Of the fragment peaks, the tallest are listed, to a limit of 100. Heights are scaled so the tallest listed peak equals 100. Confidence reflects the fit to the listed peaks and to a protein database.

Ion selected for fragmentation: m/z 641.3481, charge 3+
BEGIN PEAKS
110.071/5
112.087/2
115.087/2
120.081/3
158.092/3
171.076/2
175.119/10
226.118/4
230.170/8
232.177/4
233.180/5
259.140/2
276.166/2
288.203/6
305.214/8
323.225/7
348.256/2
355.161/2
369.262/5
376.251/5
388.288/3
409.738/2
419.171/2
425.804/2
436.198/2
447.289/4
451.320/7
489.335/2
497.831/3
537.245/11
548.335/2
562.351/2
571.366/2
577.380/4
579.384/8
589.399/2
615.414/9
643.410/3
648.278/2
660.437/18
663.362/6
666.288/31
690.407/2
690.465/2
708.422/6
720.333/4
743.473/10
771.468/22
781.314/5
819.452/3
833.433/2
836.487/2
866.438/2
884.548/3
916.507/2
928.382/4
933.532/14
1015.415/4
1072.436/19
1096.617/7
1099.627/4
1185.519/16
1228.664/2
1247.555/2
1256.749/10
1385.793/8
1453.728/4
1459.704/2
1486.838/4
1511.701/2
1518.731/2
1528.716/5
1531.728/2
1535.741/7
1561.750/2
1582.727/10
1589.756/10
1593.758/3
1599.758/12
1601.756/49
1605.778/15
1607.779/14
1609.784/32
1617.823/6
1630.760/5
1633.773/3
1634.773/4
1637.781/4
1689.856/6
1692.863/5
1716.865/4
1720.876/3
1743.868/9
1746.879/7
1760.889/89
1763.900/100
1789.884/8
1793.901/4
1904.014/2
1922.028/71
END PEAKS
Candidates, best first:
#1 (tmtpro)-K(tmtpro)IGSFDETC(cam)TR (prob. 0.99)
Chemical formula: C70[13C]14H138N18[15N]4O26S | Theoretical neutral mass: 1921.0224 Da | Intensity explained: 26% | Bond coverage: 10 of 10 | Organism: Rattus norvegicus | Neutral mass: 1921.022 Da | Order not shown by the fragments: none
Explained peaks:
* 1922.028 = parent
* 666.288 = y5
* 1072.436 = y9
* 1185.519 = y10
* 537.245 = y4
* 175.119 = y1
* 1256.749 = b6
* 1385.793 = b7
* 305.214 = intact tag
* 369.262 = b1^2
* 781.314 = y6
* 1015.415 = y8
* 928.382 = y7
* 1486.838 = b8
* 120.081 = immonium F
* 497.831 = b4^2
* 158.092 = y1-17
* 425.804 = b2^2
* 419.171 = y3-17
* 276.166 = y2
* 112.087 = immonium R-17
* 571.366 = b5^2
* 436.198 = y3
* 648.278 = y5-18
* 259.140 = y2-17

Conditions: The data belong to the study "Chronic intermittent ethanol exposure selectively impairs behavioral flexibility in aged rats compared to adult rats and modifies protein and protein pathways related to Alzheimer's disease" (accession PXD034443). The sample under study is from Rattus norvegicus. The sample: material: hippocampus; time: aged (70 weeks old at start); tmt mix: ethanol gavage and water gavage rats; fraction: 8. Enzymatic digestion was performed using trypsin. The mass spectrometer was Q Exactive HF.